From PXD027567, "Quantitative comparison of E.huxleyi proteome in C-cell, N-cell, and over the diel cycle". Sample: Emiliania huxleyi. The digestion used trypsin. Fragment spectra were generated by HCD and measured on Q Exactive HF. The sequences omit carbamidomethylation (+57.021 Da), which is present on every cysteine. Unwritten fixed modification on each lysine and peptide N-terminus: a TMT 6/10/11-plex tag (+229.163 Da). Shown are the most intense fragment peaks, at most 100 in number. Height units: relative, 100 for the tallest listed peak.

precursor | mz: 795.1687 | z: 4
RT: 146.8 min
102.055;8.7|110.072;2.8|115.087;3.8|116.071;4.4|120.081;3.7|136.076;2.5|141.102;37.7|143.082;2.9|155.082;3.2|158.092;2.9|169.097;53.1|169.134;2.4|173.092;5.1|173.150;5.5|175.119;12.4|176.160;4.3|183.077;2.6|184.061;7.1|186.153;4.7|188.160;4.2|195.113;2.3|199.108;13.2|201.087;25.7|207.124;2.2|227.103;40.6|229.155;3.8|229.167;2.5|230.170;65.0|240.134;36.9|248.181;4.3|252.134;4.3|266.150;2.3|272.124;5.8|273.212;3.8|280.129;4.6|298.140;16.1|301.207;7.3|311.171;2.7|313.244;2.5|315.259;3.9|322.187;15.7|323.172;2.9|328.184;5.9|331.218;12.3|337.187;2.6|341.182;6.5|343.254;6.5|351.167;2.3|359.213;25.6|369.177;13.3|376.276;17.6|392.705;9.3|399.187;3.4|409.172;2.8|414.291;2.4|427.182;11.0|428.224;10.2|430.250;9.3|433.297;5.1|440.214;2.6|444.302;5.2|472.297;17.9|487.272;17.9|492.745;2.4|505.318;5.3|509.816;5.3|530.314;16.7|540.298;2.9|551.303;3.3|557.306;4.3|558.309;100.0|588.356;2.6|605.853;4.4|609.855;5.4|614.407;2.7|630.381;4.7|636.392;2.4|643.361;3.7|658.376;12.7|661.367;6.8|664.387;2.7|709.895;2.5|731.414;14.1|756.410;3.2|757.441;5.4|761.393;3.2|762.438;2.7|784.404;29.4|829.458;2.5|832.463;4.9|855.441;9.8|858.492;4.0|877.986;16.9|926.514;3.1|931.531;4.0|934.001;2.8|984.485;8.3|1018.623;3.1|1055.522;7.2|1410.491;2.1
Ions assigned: 175.119 [y(1)], 322.187 [y(2)], 661.367 [y(5)], 1018.623 [y(6)], 509.816 [y(6) 2+], 609.855 [y(8) 2+], 709.895 [y(10) 2+], 829.458 [y(13) 2+], 877.986 [y(14) 2+], 301.207 [b(1)], 430.250 [b(2)], 487.272 [b(3)], 558.309 [b(4)], 784.404 [b(6)], 855.441 [b(7)], 984.485 [b(8)], 1055.522 [b(9)], 158.092 [y(1)-NH3], 643.361 [y(5)-H2O], 934.001 [y(15)-NH3 2+], 540.298 [b(4)-H2O], 273.212 [a(1)], 530.314 [a(4)], 756.410 [a(6)], 240.134 [internal-APA], 266.150 [internal-PAP], 272.124 [internal-AEA], 280.129 [internal-APE-H2O], 298.140 [internal-APE], 311.171 [internal-APAA], 337.187 [internal-PAPA], 369.177 [internal-APEA], 427.182 [internal-PEAE], 440.214 [internal-PAAEA], 102.055 [immonium E], 120.081 [immonium F], 230.170 [whole tag]
Leading candidate: AEGAPEAEAPAAEPAPAAEAEKPLEFR - 99%
Modified residues: only the fixed ones
Theoretical neutral mass: 3176.6396 Da
Explained intensity: 50%
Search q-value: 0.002
Protein's organism: Emiliania huxleyi
Measured neutral mass: 3176.646 Da
Specificity: one end was not made by the enzyme